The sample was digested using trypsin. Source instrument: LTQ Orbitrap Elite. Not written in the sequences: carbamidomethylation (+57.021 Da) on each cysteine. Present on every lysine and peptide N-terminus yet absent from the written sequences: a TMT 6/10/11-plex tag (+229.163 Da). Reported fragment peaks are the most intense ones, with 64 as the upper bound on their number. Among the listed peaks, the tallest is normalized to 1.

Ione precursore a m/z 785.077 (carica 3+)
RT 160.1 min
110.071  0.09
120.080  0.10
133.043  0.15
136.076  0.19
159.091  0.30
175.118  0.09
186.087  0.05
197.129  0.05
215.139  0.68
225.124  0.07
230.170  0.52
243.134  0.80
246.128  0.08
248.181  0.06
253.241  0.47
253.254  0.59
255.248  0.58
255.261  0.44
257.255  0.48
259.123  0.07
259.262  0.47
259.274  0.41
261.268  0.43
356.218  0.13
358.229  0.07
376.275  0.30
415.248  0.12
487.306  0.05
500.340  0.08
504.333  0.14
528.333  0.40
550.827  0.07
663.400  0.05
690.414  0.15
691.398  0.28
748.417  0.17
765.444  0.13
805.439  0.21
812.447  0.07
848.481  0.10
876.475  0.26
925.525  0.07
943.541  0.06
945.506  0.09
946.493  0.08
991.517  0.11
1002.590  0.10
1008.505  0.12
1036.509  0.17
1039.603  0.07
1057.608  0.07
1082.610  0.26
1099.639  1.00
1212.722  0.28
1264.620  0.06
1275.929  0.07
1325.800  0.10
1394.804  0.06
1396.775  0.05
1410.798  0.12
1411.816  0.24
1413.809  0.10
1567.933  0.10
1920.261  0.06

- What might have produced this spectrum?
  * QGLYGQCLNVWDWQK - 0.99

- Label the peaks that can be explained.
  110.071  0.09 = ?
120.080  0.10 = ?
133.043  0.15 = Imm-C(cam)
136.076  0.19 = Imm-Y
159.091  0.30 = Imm-W
175.118  0.09 = ?
186.087  0.05 = ?
197.129  0.05 = ?
215.139  0.68 = ?
225.124  0.07 = ?
230.170  0.52 = tag ion
243.134  0.80 = ?
246.128  0.08 = ?
248.181  0.06 = ?
253.241  0.47 = ?
253.254  0.59 = ?
255.248  0.58 = ?
255.261  0.44 = ?
257.255  0.48 = ?
259.123  0.07 = ?
259.262  0.47 = ?
259.274  0.41 = ?
261.268  0.43 = ?
356.218  0.13 = ?
358.229  0.07 = b1
376.275  0.30 = y1
415.248  0.12 = b2
487.306  0.05 = y2-17
500.340  0.08 = a3
504.333  0.14 = y2
528.333  0.40 = b3
550.827  0.07 = ?
663.400  0.05 = a4
690.414  0.15 = y3
691.398  0.28 = b4
748.417  0.17 = b5
765.444  0.13 = ?
805.439  0.21 = y4
812.447  0.07 = ?
848.481  0.10 = a6
876.475  0.26 = b6
925.525  0.07 = ?
943.541  0.06 = ?
945.506  0.09 = ?
946.493  0.08 = ?
991.517  0.11 = y5
1002.590  0.10 = ?
1008.505  0.12 = a7
1036.509  0.17 = b7
1039.603  0.07 = ?
1057.608  0.07 = ?
1082.610  0.26 = ?
1099.639  1.00 = ?
1212.722  0.28 = ?
1264.620  0.06 = ?
1275.929  0.07 = ?
1325.800  0.10 = ?
1394.804  0.06 = ?
1396.775  0.05 = ?
1410.798  0.12 = ?
1411.816  0.24 = ?
1413.809  0.10 = ?
1567.933  0.10 = ?
1920.261  0.06 = ?

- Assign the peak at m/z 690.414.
  The signal at m/z 690.414 corresponds to y3, namely the last 3 residues (WQK), charge 1+.